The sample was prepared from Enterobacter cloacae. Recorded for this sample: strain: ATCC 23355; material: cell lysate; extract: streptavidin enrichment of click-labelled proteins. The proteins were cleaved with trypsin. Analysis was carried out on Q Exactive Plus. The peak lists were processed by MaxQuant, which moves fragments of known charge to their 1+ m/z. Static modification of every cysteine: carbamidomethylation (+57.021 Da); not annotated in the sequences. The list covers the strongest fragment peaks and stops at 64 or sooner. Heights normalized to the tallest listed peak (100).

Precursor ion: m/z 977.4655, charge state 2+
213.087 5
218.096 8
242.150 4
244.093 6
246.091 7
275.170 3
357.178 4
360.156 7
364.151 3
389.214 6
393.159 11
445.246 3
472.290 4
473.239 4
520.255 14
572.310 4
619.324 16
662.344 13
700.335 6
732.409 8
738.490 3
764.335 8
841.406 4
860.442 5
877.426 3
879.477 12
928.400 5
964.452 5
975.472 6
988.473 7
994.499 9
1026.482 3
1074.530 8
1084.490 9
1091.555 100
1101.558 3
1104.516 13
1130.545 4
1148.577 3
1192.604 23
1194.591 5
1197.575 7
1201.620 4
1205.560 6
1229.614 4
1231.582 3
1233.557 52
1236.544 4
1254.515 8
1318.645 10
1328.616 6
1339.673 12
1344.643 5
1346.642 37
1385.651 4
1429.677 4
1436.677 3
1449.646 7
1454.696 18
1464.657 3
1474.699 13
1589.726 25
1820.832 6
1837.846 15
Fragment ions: 275.170: y3, 389.214: y4, 520.255: y5, 619.324: y6, 732.409: y7, 879.477: y8, 994.499: y9, 1091.555: y10, 1192.604: y11, 1339.673: y12, 1454.696: y13, 1074.530: y10-NH3, 1436.677: y13-H2O, 357.178: internal-LQD, 360.156: internal-PDF, 364.151: internal-DFT, 473.239: internal-PDFI, 572.310: internal-PDFIV
Candidate sequences:
1) EELQDFTPDFIVMNGAK | almost certain
Mods: none
Chemical formula: C87H132N20O29S
Monoisotopic mass: 1952.9190 Da
Backbone bonds with an ion: 11 of 16
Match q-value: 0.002
Protein: Phosphoenolpyruvate carboxykinase (ATP) (pckA, A0A144KDG9)
Residues: 157-173
Taxon: Enterobacter cloacae
Neutral mass: 1952.916 Da
Order not fixed by the main ion series: E1-Q4, G15-K17